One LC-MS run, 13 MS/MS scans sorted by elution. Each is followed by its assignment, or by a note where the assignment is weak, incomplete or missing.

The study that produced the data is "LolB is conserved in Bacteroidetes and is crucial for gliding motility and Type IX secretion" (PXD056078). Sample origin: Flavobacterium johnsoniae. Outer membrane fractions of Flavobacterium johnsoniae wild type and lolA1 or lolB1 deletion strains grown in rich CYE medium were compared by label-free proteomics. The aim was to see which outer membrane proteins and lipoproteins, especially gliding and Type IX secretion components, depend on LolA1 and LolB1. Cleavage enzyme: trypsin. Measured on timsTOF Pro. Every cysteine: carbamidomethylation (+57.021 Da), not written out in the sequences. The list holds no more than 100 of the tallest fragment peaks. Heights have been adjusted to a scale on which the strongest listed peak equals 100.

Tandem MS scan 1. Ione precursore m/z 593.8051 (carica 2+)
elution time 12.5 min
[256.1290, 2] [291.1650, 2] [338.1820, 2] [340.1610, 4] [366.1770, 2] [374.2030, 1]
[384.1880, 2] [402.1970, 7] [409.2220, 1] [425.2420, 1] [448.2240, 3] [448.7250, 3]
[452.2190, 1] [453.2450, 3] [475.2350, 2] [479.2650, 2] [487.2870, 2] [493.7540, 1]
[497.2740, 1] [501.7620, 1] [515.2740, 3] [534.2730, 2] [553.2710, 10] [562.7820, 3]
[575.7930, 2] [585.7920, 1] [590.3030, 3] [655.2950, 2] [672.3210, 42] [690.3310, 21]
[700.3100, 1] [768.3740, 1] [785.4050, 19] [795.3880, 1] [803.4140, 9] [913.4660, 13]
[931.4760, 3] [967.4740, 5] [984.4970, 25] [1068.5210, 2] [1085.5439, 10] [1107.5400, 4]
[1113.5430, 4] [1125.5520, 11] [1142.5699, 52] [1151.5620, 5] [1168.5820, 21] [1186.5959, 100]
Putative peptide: TTAQIHT(-h2o)NYR
Certainty: 35%
Competing matches: none
Assignments:
| m/z | ion |
|---|---|
| 1186.5959 | prec |
| 672.3210 | y5 |
| 984.4970 | y8 |
| 785.4050 | y6 |
| 913.4660 | y7 |
| 1085.5439 | y9 |
| 402.1970 | b4 |
| 967.4740 | y8-NH3 |
| 448.7250 | y7-NH3(2+) |
| 515.2740 | b5 |
| 448.2240 | y7-H2O(2+) |
| 384.1880 | b4-H2O |
| 1068.5210 | y9-NH3 |
| 534.2730 | y9-H2O(2+) |
| 487.2870 | a5 |
| 256.1290 | b3-H2O |
| 655.2950 | y5-NH3 |
| 338.1820 | y2 |
| 497.2740 | b5-H2O |
| 768.3740 | y6-NH3 |
| 452.2190 | y3 |
| 374.2030 | a4 |

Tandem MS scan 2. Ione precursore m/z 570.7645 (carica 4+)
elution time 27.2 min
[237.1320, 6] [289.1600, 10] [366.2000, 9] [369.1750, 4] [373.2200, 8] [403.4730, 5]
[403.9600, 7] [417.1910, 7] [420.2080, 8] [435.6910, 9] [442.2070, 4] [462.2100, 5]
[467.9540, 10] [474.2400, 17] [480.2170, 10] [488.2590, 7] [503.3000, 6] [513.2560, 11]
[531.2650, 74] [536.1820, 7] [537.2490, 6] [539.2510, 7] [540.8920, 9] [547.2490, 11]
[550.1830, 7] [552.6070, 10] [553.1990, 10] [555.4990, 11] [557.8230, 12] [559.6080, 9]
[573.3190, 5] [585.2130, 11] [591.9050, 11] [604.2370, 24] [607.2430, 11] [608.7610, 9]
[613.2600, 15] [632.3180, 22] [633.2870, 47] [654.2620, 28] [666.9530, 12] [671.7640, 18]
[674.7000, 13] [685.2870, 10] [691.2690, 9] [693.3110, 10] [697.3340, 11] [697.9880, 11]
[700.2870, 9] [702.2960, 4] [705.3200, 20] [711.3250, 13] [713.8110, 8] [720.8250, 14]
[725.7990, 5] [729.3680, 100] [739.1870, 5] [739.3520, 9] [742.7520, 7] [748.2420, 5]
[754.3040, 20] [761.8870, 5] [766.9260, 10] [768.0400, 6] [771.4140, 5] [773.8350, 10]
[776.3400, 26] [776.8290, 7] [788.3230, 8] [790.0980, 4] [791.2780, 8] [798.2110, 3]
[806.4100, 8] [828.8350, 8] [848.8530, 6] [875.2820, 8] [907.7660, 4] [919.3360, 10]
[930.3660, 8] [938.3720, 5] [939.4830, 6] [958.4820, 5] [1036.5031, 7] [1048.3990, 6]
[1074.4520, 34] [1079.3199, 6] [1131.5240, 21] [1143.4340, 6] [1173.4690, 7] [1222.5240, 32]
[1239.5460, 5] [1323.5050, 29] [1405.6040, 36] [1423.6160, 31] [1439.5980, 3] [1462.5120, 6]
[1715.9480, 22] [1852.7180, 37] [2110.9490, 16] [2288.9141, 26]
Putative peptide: GLIVHQGTDDFTTQPTGNAGGR, carrying a calcium ion in place of two protons (+37.947 Da) at an undetermined site
Certainty: 40%
Competing matches: none
Assignments:
| m/z | ion |
|---|---|
| 729.3680 | y8 |
| 531.2650 | y6 |
| 1405.6040 | b13-H2O |
| 1074.4520 | b10 |
| 1423.6160 | b13 |
| 776.3400 | b14(2+) |
| 632.3180 | y7 |
| 474.2400 | y5 |
| 289.1600 | y3 |
| 480.2170 | b9(2+) |
| 420.2080 | y9-H2O(2+) |
| 788.3230 | y15(2+) |
| 958.4820 | y10 |

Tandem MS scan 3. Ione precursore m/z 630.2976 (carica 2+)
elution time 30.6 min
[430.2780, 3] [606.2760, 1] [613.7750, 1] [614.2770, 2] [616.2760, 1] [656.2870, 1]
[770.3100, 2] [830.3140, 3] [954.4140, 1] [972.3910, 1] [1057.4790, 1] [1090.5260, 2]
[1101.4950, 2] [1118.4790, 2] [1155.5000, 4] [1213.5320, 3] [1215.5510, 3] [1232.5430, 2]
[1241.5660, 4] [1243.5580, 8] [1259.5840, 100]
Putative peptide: AAFGQMSDAALR plus a sodium ion in place of a proton (+21.982 Da), site not determined
Certainty: 40%
Competing matches: none
Assignments:
| m/z | ion |
|---|---|
| 1259.5840 | prec |
| 430.2780 | y4 |
| 830.3140 | b8 |
| 606.2760 | b6 |
| 972.3910 | b10 |

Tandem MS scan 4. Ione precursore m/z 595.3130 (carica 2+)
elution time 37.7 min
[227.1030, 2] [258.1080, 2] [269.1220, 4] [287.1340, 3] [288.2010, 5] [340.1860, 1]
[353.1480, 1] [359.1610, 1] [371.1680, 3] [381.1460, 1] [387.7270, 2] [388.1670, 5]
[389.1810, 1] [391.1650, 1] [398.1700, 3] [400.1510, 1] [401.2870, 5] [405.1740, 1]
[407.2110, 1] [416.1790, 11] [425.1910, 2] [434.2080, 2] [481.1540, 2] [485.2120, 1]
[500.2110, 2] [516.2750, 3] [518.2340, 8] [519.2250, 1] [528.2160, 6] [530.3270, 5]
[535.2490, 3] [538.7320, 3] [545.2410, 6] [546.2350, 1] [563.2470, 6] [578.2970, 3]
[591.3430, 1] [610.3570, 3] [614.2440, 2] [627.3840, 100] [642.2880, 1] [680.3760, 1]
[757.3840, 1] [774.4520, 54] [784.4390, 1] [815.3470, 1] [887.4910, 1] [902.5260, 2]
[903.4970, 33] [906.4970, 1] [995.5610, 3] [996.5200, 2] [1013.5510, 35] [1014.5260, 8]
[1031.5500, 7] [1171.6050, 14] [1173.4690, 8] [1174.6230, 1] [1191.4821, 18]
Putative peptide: GTQEFPEILR
Certainty: 99%
Competing matches: none
Error: -2.0 ppm | Residues whose order the peaks leave open: G1-T2, L9-R10
Assignments:
| m/z | ion |
|---|---|
| 627.3840 | y5 |
| 774.4520 | y6 |
| 1013.5510 | y8-H2O |
| 903.4970 | y7 |
| 416.1790 | b4 |
| 1014.5260 | y8-NH3 |
| 1031.5500 | y8 |
| 545.2410 | b5-H2O |
| 563.2470 | b5 |
| 530.3270 | y4 |
| 401.2870 | y3 |
| 288.2010 | y2 |
| 269.1220 | b3-H2O |
| 398.1700 | b4-H2O |
| 516.2750 | y8(2+) |
| 535.2490 | a5 |
| 287.1340 | b3 |
| 610.3570 | y5-NH3 |
| 258.1080 | internal QE |
| 387.7270 | y6(2+) |
| 227.1030 | internal PE |
| 405.1740 | internal QEF |
| 340.1860 | internal PEI |
| 642.2880 | b6-H2O |

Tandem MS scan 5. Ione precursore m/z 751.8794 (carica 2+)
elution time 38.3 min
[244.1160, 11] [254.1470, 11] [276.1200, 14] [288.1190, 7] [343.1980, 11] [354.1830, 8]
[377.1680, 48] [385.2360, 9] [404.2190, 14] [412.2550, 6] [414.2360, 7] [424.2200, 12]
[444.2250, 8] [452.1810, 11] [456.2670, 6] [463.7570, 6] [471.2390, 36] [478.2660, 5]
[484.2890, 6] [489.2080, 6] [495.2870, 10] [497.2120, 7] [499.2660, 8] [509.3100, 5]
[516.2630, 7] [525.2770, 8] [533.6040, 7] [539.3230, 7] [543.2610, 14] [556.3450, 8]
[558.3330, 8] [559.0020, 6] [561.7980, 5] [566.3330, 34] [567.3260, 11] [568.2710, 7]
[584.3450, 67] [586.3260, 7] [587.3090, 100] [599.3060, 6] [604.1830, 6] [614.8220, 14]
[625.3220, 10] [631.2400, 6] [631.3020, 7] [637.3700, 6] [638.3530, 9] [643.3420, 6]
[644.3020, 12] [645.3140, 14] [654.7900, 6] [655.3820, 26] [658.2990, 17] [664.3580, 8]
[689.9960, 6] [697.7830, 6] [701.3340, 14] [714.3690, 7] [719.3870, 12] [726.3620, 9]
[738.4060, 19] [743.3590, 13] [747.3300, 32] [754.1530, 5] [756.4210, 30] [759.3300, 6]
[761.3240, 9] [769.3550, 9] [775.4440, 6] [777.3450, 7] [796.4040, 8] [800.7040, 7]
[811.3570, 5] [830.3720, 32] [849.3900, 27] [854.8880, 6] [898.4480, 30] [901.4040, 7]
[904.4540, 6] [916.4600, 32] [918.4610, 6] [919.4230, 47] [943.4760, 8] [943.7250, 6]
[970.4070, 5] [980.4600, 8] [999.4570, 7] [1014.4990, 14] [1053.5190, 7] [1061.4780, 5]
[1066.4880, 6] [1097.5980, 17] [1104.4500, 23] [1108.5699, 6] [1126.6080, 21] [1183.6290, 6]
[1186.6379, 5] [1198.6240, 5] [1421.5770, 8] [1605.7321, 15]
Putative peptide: ATVAQIATCPITGEA
Certainty: 99%
Competing matches: none
Error: -0.3 ppm | Residues whose order the peaks leave open: A1-A4, Q5-I6, P10-I11, G13-A15
Assignments:
| m/z | ion |
|---|---|
| 587.3090 | y6 |
| 584.3450 | b6 |
| 377.1680 | y4 |
| 919.4230 | y9 |
| 566.3330 | b6-H2O |
| 916.4600 | b9 |
| 747.3300 | y7 |
| 830.3720 | y8-H2O |
| 898.4480 | b9-H2O |
| 756.4210 | b8 |
| 655.3820 | b7 |
| 1126.6080 | b11 |
| 738.4060 | b8-H2O |
| 276.1200 | y3 |
| 1014.4990 | y10-H2O |
| 743.3590 | prec-NH3(2+) |
| 254.1470 | b3-H2O |
| 343.1980 | b4 |
| 638.3530 | b7-NH3 |
| 556.3450 | a6 |
| 288.1190 | internal TGE |
| 414.2360 | internal QIAT |
| 901.4040 | y9-H2O |
| 1108.5699 | b11-H2O |
| 412.2550 | internal VAQI |
| 637.3700 | b7-H2O |

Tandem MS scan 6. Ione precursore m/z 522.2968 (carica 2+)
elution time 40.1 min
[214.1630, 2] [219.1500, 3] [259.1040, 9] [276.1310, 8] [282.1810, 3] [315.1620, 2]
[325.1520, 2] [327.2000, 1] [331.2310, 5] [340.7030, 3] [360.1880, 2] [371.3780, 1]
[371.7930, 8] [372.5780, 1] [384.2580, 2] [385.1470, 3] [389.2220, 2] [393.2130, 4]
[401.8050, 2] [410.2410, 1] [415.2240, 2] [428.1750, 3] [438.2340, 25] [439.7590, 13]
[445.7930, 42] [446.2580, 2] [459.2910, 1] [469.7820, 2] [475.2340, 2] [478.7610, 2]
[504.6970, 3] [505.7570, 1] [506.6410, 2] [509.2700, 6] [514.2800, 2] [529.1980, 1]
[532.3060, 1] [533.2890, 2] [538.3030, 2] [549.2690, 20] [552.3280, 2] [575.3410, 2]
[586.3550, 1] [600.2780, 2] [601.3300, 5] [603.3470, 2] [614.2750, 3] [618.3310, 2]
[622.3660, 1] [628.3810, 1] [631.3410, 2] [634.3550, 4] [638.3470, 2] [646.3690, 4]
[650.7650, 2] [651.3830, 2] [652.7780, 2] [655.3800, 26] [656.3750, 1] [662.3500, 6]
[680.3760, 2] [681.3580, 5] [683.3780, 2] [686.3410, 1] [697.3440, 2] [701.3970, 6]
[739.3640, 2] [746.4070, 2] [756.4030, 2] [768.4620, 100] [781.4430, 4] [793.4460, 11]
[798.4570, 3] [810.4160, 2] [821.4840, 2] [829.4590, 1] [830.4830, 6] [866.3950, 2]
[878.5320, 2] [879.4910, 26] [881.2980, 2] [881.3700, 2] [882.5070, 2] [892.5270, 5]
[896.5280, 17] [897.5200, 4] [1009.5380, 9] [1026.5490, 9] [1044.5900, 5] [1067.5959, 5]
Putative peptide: FQLD(-h2o)VQIAK
Certainty: 85%
Competing matches: none
Error: -2.0 ppm | Residues whose order the peaks leave open: D4-V5, I7-K9
Assignments:
| m/z | ion |
|---|---|
| 768.4620 | y7 |
| 879.4910 | y8-NH3 |
| 655.3800 | y6 |
| 438.2340 | internal QLD(-h2o)V |
| 896.5280 | y8 |
| 439.7590 | y8-H2O(2+) |
| 259.1040 | b2-NH3 |
| 276.1310 | b2 |
| 331.2310 | y3 |
| 638.3470 | y6-NH3 |
| 325.1520 | internal D(-h2o)VQ |
| 389.2220 | b3 |
| 459.2910 | y4 |

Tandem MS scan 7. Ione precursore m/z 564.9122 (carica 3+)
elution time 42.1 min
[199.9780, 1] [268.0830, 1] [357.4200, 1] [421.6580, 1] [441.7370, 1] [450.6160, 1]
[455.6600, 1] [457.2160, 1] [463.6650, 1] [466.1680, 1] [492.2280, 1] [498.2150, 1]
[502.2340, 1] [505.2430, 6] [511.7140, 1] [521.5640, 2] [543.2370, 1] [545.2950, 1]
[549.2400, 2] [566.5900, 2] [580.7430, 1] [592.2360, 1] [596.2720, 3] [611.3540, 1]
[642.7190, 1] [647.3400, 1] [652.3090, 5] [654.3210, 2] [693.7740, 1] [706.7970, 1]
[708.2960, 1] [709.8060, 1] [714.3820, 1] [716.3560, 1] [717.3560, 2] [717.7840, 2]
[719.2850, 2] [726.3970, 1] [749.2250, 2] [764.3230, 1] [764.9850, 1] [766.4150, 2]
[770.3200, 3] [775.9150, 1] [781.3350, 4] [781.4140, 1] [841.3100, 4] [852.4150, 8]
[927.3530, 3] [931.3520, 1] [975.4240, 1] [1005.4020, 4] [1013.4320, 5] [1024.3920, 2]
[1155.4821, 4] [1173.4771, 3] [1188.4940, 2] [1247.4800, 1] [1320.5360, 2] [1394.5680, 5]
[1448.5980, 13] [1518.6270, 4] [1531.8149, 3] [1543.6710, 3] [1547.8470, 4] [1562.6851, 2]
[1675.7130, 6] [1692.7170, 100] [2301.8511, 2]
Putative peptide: MLQESVDSLFDNTR, carrying a calcium ion in place of two protons (+37.947 Da) at an undetermined site
Certainty: 90%
Competing matches: none
Assignments:
| m/z | ion |
|---|---|
| 1692.7170 | prec |
| 1448.5980 | y12 |
| 852.4150 | y7 |
| 505.2430 | y4 |
| 652.3090 | y5 |
| 781.3350 | y13(2+) |
| 1005.4020 | y8 |
| 1518.6270 | b13 |
| 841.3100 | b7 |
| 1543.6710 | y13-H2O |
| 1173.4771 | y10-H2O |
| 1320.5360 | y11 |
| 1024.3920 | b9-NH3 |
| 1188.4940 | b10 |
| 502.2340 | b4 |

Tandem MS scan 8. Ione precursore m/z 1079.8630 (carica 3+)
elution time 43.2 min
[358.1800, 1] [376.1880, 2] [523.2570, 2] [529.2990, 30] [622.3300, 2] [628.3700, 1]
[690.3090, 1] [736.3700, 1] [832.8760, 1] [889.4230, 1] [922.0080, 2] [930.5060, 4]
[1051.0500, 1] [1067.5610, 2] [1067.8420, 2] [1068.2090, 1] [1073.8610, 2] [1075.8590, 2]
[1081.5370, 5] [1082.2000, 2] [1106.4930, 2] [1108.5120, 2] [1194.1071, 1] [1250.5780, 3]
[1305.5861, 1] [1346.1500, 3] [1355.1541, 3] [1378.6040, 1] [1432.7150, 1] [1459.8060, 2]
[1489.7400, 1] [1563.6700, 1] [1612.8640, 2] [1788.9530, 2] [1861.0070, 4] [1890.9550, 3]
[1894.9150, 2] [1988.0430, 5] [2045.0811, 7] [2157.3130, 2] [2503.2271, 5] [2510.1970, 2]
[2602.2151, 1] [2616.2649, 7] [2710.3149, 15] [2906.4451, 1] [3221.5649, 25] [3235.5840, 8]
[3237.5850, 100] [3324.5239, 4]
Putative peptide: EFVFVNN(deam)GTKPLIITNAQGSCGCTVPTSPK
Certainty: 90%
Competing matches: none
Error: -5.4 ppm | Residues whose order the peaks leave open: E1-V3, G8-I13, C21-T24, P26-K30
Assignments:
| m/z | ion |
|---|---|
| 3237.5850 | prec |
| 529.2990 | y5 |
| 2045.0811 | b19 |
| 2616.2649 | y25 |
| 1988.0430 | b18 |
| 930.5060 | b17(2+) |
| 1346.1500 | b25-H2O(2+) |
| 1355.1541 | b25(2+) |
| 1788.9530 | b16 |
| 1073.8610 | prec-H2O(3+) |
| 1106.4930 | y10 |
| 622.3300 | b5 |
| 523.2570 | b4 |
| 376.1880 | b3 |
| 1563.6700 | y15 |
| 832.8760 | y16(2+) |
| 628.3700 | y6 |
| 736.3700 | b6 |
| 889.4230 | y17(2+) |
| 358.1800 | b3-H2O |
| 1194.1071 | y23(2+) |
| 1378.6040 | y13 |

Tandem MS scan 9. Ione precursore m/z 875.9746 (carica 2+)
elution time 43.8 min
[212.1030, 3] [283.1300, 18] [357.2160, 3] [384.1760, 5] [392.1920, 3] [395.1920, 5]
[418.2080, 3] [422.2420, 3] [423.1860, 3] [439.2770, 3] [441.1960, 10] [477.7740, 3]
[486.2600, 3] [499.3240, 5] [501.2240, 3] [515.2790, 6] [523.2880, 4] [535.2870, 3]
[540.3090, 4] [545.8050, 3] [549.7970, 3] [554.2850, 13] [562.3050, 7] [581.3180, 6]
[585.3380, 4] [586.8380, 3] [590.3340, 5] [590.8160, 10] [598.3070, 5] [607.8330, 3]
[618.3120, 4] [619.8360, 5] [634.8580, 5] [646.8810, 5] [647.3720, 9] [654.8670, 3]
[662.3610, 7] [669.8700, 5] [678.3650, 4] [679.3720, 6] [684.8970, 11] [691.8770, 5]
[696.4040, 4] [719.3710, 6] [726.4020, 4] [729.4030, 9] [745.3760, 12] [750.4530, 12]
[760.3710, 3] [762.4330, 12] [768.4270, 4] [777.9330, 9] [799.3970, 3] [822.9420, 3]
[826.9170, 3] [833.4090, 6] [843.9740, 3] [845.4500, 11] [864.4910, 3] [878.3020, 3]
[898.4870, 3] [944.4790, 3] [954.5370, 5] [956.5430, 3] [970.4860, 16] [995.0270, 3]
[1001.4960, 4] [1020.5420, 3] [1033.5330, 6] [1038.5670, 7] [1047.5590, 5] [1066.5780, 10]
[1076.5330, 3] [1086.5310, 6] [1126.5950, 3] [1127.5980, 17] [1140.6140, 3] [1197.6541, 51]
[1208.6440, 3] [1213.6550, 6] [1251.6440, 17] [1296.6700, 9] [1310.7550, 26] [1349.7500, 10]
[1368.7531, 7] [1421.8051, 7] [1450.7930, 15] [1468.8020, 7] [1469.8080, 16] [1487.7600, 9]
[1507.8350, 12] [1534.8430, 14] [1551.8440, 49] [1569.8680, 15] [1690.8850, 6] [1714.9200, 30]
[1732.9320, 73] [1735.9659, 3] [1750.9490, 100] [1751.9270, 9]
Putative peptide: VKPNPTIGFTAALGTTY
Certainty: 99%
Competing matches: none
Error: +2.6 ppm | Residues whose order the peaks leave open: V1-I7, T10-A12
Assignments:
| m/z | ion |
|---|---|
| 1750.9490 | prec |
| 1197.6541 | b12 |
| 1551.8440 | b16-H2O |
| 1310.7550 | b13 |
| 283.1300 | y2 |
| 1450.7930 | b15-H2O |
| 1569.8680 | b16 |
| 554.2850 | y5 |
| 750.4530 | b7 |
| 590.8160 | b12-NH3(2+) |
| 1349.7500 | b14-H2O |
| 441.1960 | y4 |
| 647.3720 | b13-NH3(2+) |
| 1468.8020 | b15 |
| 1038.5670 | b10-NH3 |
| 954.5370 | b9 |
| 384.1760 | y3 |
| 590.3340 | b12-H2O(2+) |
| 646.8810 | b13-H2O(2+) |
| 726.4020 | b15-NH3(2+) |
| 1001.4960 | y10 |
| 523.2880 | internal PNPTI |
| 477.7740 | b9(2+) |
| 944.4790 | y9 |
| 423.1860 | y4-H2O |
| 357.2160 | internal TAAL |
| 422.2420 | b4-NH3 |

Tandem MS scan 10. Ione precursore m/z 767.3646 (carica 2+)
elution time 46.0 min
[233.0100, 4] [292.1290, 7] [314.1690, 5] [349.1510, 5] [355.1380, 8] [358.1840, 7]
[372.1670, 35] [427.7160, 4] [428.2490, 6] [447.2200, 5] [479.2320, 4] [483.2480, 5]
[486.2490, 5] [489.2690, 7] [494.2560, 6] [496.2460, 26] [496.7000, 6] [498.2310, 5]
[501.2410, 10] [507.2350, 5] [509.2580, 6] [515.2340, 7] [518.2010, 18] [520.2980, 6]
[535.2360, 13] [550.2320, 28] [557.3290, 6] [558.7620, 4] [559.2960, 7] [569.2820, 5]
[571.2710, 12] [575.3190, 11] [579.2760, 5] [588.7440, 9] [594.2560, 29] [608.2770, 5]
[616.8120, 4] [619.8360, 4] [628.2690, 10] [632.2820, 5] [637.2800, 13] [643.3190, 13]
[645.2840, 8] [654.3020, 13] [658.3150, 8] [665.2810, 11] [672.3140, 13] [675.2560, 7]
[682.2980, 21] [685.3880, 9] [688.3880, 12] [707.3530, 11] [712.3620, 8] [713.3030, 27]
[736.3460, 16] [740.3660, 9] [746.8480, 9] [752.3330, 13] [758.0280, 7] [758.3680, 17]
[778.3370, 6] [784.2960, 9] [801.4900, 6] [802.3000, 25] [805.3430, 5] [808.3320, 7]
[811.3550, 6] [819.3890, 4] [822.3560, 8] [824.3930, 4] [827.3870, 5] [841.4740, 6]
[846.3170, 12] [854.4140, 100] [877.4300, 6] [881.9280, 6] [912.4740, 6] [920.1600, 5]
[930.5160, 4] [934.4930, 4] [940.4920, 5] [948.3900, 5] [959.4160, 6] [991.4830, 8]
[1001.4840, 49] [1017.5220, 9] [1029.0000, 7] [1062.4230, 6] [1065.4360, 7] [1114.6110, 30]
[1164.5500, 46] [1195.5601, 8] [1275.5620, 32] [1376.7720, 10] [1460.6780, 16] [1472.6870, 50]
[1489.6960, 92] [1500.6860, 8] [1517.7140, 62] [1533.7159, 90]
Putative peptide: LSNIFIDLGCETK + an aluminium ion in place of three protons (+23.958 Da) (site open)
Certainty: 40%
Competing matches: none
Assignments:
| m/z | ion |
|---|---|
| 1533.7159 | prec |
| 594.2560 | y5 |
| 758.3680 | prec-H2O(2+) |
| 846.3170 | y7 |
| 707.3530 | y6 |
| 575.3190 | b5 |
| 959.4160 | y8 |
| 428.2490 | b4 |
| 827.3870 | b7 |

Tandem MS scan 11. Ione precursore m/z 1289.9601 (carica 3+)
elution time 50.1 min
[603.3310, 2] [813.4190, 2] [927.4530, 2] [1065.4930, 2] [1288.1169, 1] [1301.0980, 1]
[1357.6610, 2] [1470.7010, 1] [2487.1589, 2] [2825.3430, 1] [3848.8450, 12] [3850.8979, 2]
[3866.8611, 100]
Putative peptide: TETLPKPEDAPEDYVN(deam)ETVEIDNIINNPNPAWTK
Certainty: 25%
Competing matches: TETLPKPEDAPEDYVNETVEIDNIINNPNPAWTK selected as M+1, 20%
Assignments for the leading candidate:
| m/z | ion |
|---|---|
| 1065.4930 | b19(2+) |
| 813.4190 | y7 |
| 2487.1589 | b22 |
| 927.4530 | y8 |
| 1301.0980 | b23(2+) |

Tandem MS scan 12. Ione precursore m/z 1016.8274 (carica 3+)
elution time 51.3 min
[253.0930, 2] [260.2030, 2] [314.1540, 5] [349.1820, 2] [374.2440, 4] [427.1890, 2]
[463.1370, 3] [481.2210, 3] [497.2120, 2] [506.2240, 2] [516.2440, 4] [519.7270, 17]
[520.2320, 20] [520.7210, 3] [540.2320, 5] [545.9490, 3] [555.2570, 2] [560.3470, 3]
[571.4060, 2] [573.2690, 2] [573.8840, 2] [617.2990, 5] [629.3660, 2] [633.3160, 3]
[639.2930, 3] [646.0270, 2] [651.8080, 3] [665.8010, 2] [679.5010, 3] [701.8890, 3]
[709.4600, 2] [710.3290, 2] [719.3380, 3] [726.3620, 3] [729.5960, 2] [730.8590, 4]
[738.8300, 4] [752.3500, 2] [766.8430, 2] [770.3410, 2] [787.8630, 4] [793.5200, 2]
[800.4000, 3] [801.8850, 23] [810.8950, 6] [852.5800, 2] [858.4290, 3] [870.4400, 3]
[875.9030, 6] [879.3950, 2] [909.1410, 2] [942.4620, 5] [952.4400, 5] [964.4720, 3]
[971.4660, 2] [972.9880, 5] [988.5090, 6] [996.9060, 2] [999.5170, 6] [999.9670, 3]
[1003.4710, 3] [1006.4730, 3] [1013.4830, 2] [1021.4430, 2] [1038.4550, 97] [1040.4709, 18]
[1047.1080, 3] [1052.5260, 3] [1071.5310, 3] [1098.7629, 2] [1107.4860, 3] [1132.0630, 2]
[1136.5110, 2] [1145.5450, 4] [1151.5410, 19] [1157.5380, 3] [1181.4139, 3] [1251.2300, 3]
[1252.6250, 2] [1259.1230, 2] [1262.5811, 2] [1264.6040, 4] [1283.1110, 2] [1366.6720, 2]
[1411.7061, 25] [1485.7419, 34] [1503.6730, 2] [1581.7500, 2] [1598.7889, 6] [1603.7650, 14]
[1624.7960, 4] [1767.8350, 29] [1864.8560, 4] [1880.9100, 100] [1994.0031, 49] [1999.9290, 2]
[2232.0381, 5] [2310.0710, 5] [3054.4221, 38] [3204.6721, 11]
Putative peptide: GAGASATGGIGGNVYNSSVFLLPNGM(ox)VDYDK selected as M+1
Certainty: 15%
Competing matches: GAGASATGGIGGNVYNSSVFLLPN(deam)GM(ox)VDYDK, 10%; GAGASATGGIGGNVYNSSVFLLP(ox)NGMVDYDK selected as M+1, 5%
Assignments for the leading candidate:
| m/z | ion |
|---|---|
| 1880.9100 | b21 |
| 1994.0031 | b22 |
| 1767.8350 | b20 |
| 1603.7650 | b19-NH3 |
| 540.2320 | y4 |
| 374.2440 | internal FLL |
| 516.2440 | b7 |
| 1052.5260 | b14-H2O |
| 800.4000 | b11 |
| 639.2930 | y5 |
| 555.2570 | b8-H2O |
| 1503.6730 | b18-H2O |
| 573.2690 | b8 |
| 971.4660 | b13 |

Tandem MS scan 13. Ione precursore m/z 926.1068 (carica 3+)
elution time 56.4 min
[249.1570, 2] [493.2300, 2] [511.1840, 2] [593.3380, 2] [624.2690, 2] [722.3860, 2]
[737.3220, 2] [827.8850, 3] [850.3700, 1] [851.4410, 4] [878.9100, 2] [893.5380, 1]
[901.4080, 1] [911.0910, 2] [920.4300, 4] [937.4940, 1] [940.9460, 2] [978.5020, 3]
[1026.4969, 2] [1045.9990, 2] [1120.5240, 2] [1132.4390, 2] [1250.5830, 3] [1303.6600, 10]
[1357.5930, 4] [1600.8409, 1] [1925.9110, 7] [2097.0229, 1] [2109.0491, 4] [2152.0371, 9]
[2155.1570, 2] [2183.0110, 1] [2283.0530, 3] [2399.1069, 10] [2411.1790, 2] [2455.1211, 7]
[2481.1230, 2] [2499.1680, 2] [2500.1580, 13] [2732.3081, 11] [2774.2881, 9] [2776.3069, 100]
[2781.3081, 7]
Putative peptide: YITDM(ox)GGIAVTPSIPEVQQEFASLR and a calcium ion in place of two protons (+37.947 Da), position not fixed by the fragments
Certainty: 40%
Competing matches: none
Assignments:
| m/z | ion |
|---|---|
| 2776.3069 | prec |
| 2500.1580 | y23 |
| 1303.6600 | y11 |
| 2399.1069 | y22 |
| 851.4410 | y15(2+) |
| 920.4300 | prec-NH3(3+) |
| 978.5020 | y8 |
| 1250.5830 | y23(2+) |
| 249.1570 | a2 |
| 593.3380 | y5 |
| 722.3860 | y6 |
| 1600.8409 | y14 |